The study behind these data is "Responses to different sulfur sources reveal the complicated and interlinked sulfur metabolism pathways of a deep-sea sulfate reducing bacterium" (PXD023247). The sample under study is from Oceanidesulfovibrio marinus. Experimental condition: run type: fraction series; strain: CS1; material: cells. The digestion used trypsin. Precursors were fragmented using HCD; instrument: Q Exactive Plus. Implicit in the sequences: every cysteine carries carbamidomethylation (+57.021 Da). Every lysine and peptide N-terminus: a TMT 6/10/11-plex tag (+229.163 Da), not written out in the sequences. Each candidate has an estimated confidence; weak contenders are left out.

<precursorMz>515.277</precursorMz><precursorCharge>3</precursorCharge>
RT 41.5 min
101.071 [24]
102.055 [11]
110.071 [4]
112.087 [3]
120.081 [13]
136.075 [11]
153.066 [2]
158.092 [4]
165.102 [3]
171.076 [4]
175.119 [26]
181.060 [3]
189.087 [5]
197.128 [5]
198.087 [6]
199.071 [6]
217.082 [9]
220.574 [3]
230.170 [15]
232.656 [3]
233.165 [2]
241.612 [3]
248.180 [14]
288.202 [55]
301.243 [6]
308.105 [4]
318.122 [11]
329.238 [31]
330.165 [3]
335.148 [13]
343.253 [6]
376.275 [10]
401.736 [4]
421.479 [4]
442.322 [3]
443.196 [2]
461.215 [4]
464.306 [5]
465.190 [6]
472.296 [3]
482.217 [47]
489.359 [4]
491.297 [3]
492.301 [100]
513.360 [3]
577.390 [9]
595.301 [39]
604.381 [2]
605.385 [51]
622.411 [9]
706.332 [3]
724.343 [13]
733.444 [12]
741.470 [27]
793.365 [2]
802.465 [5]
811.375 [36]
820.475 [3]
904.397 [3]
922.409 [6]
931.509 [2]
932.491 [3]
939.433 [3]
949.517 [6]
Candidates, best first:
  VYIQSEIFCR [99%]
Modified residues: only the fixed ones | Molecular formula: C67[13C]4H111N16[15N]O19S | Calculated monoisotopic mass: 1542.8067 Da | Bond coverage: 9 of 9 | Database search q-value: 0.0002 | Measured neutral mass: 1542.809 Da | Order taken from the database: none
Fragment assignments: 175.119 y(1), 335.148 y(2), 482.217 y(3), 241.612 y(3)++, 595.301 y(4), 724.343 y(5), 811.375 y(6), 939.433 y(7), 329.238 b(1), 492.301 b(2), 605.385 b(3), 733.444 b(4), 820.475 b(5), 949.517 b(6), 158.092 y(1)-NH3, 318.122 y(2)-NH3, 465.190 y(3)-NH3, 706.332 y(5)-H2O, 793.365 y(6)-H2O, 922.409 y(7)-NH3, 461.215 y(7)-H2O++, 802.465 b(5)-H2O, 931.509 b(6)-H2O, 932.491 b(6)-NH3, 301.243 a(1), 464.306 a(2), 577.390 a(3), 189.087 internal SE-CO, 199.071 internal SE-H2O, 217.082 internal SE, 308.105 internal FC, 330.165 internal SEI, 101.071 immonium Q, 102.055 immonium E, 112.087 immonium R-NH3, 120.081 immonium F, 136.075 immonium Y, 230.170 tag ion